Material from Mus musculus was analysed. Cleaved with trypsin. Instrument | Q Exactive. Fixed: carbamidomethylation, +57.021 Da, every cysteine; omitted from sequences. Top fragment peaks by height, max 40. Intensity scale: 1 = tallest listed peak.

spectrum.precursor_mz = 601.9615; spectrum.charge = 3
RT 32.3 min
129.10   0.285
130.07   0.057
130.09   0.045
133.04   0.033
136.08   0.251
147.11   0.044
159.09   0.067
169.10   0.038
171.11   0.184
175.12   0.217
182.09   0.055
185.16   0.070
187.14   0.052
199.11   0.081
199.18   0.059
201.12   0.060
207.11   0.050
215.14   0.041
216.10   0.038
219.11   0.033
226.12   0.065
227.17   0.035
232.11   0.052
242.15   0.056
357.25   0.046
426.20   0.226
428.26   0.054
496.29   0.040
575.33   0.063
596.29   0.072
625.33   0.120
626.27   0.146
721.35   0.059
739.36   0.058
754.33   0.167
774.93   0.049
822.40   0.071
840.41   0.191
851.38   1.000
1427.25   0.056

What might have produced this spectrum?
#1 TPPSLENTLPQCYQR (confidence 0.99)

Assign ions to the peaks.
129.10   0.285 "unassigned"
130.07   0.057 "unassigned"
130.09   0.045 "unassigned"
133.04   0.033 "C(cam) immonium"
136.08   0.251 "Y immonium"
147.11   0.044 "unassigned"
159.09   0.067 "unassigned"
169.10   0.038 "unassigned"
171.11   0.184 "a2"
175.12   0.217 "y1"
182.09   0.055 "unassigned"
185.16   0.070 "unassigned"
187.14   0.052 "int. TL-CO"
199.11   0.081 "b2"
199.18   0.059 "unassigned"
201.12   0.060 "int. SL"
207.11   0.050 "unassigned"
215.14   0.041 "int. TL"
216.10   0.038 "int. NT"
219.11   0.033 "unassigned"
226.12   0.065 "int. PQ"
227.17   0.035 "unassigned"
232.11   0.052 "unassigned"
242.15   0.056 "unassigned"
357.25   0.046 "unassigned"
426.20   0.226 "y6(2+)"
428.26   0.054 "unassigned"
496.29   0.040 "unassigned"
575.33   0.063 "unassigned"
596.29   0.072 "unassigned"
625.33   0.120 "b6"
626.27   0.146 "y4"
721.35   0.059 "b7-H2O"
739.36   0.058 "b7"
754.33   0.167 "y5"
774.93   0.049 "unassigned"
822.40   0.071 "b8-H2O"
840.41   0.191 "b8"
851.38   1.000 "y6"
1427.25   0.056 "unassigned"

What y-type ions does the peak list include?
y1, y4, y5 and y6.